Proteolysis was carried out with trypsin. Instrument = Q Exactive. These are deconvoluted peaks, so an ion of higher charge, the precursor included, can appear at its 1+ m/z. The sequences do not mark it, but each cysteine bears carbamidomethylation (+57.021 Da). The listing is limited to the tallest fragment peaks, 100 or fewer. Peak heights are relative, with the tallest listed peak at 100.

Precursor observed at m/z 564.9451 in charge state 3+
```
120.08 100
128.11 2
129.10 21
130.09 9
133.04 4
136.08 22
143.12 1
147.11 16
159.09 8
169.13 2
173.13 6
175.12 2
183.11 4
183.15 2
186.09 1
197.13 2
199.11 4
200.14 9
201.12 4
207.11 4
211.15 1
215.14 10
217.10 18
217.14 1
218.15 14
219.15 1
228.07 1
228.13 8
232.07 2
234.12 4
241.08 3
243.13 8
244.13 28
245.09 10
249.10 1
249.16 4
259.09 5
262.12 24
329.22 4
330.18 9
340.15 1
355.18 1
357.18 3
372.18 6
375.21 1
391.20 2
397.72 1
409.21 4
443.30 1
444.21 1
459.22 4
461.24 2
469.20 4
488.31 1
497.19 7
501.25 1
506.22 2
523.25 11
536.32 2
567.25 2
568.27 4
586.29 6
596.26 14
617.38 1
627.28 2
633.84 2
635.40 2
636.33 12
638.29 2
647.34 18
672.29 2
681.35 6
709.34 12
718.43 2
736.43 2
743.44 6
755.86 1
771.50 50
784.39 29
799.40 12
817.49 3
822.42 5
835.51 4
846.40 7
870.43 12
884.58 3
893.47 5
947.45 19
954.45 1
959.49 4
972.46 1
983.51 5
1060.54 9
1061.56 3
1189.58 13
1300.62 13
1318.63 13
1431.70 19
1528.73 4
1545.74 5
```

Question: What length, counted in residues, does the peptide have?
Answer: 14 amino acid residues.

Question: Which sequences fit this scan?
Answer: FNLEELYHSVNEAK
Match confidence: 99%

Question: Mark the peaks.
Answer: immonium F at 120.08, y1-H2O at 129.10, y1-NH3 at 130.09, immonium Y at 136.08, y1 at 147.11, y2-H2O at 200.14, y2-NH3 at 201.12, int. LE-CO at 215.14, y2 at 218.15, int. NL at 228.13, a2 at 234.12, int. EE-H2O at 241.08, int. LE at 243.13, b2-NH3 at 245.09, int. EE at 259.09, b2 at 262.12, int. NLE at 357.18, int. LEE at 372.18, y4-NH3 at 444.21, y4 at 461.24, int. LYHS at 501.25, y10-H2O++ at 586.29, y6 at 647.34, y7 at 784.39, y8 at 947.45, y9 at 1060.54, y10 at 1189.58, y11-H2O at 1300.62, y11 at 1318.63, y12 at 1431.70, y13 at 1545.74

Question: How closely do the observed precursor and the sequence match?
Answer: Compared with the calculated m/z (564.9458), the error amounts to -1.2 ppm.

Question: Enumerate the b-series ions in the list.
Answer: b2.

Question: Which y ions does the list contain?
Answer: y1, y2, y4, y6, y7, y8, y9, y10, y11, y12 and y13.

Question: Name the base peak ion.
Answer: The ion observed at m/z 120.08 is immonium F. It represents the immonium ion of phenylalanine.